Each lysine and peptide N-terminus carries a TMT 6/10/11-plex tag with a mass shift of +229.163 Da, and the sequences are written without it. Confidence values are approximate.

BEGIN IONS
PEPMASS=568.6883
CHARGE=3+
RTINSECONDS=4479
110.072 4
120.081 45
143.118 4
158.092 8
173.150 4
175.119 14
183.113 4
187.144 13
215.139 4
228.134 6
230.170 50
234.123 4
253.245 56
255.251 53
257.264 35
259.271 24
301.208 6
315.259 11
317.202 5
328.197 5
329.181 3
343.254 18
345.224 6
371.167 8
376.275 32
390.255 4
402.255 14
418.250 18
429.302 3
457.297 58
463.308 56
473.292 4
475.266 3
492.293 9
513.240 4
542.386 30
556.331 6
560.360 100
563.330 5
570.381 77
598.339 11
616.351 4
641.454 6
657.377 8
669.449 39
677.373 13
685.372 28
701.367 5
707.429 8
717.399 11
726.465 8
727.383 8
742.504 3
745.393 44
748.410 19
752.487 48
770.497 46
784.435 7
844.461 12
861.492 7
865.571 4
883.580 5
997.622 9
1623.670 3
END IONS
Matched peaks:
  376.275 y1 +K
  463.308 y2 +S
  560.360 y3 +P
  707.429 y4 +F
  343.254 b1 +I
  457.297 b2 +N
  570.381 b3 +L
  669.449 b4 +V
  770.497 b5 +T
  883.580 b6 +L
  997.622 b7 +N
  752.487 b5-H2O
  865.571 b6-H2O
  315.259 a1
  429.302 a2
  542.386 a3
  641.454 a4
  742.504 a5
  187.144 int. TL-CO
  215.139 int. TL
  228.134 int. NL
  329.181 int. TLN
  120.081 immonium F
  230.170 whole tag
Sequence: INLVTLNFPSK (very strong, 99%)
PTMs: only the fixed ones
Formula: C74[13C]8H136N16[15N]2O20
Precursor error: +2.5 ppm
Bonds covered: 10 of 10
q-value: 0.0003
Source protein: Glycosyltransferase (KIW84_030135, A0A9D4XNS6)
Residues: 67-77
Protein's organism: Pisum sativum
Measured neutral mass: 1703.043 Da

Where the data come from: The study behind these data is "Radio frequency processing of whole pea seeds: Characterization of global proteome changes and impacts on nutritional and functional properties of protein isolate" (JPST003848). Organism(s): Lathyrus oleraceus subsp. oleraceus. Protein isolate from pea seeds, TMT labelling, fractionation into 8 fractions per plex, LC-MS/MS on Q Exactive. Experimental condition: material: seed protein isolate. Digestion: trypsin. Instrument for these spectra: Q Exactive.